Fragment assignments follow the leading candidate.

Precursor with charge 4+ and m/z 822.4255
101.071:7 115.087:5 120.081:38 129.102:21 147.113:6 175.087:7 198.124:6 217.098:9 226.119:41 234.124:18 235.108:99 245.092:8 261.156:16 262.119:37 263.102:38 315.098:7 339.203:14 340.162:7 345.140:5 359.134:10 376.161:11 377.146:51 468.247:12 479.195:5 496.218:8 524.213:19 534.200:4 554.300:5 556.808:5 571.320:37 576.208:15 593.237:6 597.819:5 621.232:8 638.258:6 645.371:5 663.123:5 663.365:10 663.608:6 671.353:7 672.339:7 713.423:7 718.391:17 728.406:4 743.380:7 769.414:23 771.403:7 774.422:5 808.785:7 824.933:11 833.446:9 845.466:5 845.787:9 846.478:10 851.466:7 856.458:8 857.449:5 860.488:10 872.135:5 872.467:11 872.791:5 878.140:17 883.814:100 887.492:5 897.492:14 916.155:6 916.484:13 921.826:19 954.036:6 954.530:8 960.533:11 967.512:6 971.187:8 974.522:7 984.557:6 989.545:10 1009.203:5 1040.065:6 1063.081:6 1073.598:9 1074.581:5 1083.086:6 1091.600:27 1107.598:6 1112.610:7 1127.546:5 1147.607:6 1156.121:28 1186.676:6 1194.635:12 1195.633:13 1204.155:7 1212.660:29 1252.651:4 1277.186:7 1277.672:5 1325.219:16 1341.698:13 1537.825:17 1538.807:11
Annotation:
147.113 → y1 +K
261.156 → y2 +N
571.320 → y5 +PNV
718.391 → y6 +F
846.478 → y7 +K
960.533 → y8 +N
1107.598 → y9 +F
554.300 → y9++
1194.635 → y10 +S
597.819 → y10++
1341.698 → y11 +F
671.353 → y11++
1537.825 → y13 +PV
769.414 → y13++
833.446 → y14++ +Q
897.492 → y15++ +K
954.036 → y16++ +I
989.545 → y17++ +A
1063.081 → y18++ +F
1091.600 → y19++ +G
1156.121 → y20++ +E
1212.660 → y21++ +L
808.785 → y21+++
851.466 → y22+++ +Q
1325.219 → y23++ +P
883.814 → y23+++
921.826 → y24+++ +N
263.102 → b2 +DF
377.146 → b3 +N
524.213 → b4 +F
638.258 → b5 +N
129.102 → y1-H2O
824.933 → y14-NH3++
1083.086 → y19-NH3++
1147.607 → y20-NH3++
1204.155 → y21-NH3++
245.092 → b2-H2O
359.134 → b3-H2O
621.232 → b5-NH3
235.108 → a2
496.218 → a4
198.124 → int PQ-CO
226.119 → int PQ
234.124 → int FN-CO
262.119 → int FN
339.203 → int PQL
340.162 → int NPQ
376.161 → int NFN
468.247 → int PQLE
672.339 → int PQLEGF
101.071 → imm Q
120.081 → imm F
954.530 → y16++ isotope
1195.633 → y10 isotope
Proposed peptides:
1. DFNFNPQLEGFAIKQPVFSFNKFPNVNK (99%)
Mods: none
Molecular formula: C156H224N38O41
Calculated monoisotopic mass: 3285.6611 Da
Mass error: +3.6 ppm
Bonds covered: 23 of 27
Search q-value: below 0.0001
Protein: Carbamoyl-phosphate synthase, large subunit (Celly_0164, F0RGH4)
Position in protein: 886-913
Species: Cellulophaga lytica
Observed mass: 3285.673 Da
Stretches of unproven order: D1-F2, P16-V17, P24-V26

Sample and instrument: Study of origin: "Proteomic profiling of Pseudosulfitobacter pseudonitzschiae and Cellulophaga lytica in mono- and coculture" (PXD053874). Species in the dataset: Cellulophaga lytica and Pseudosulfitobacter pseudonitzschiae. Peptides were generated by digestion with trypsin. Spectra from Orbitrap Exploris 480, fragmentation method HCD.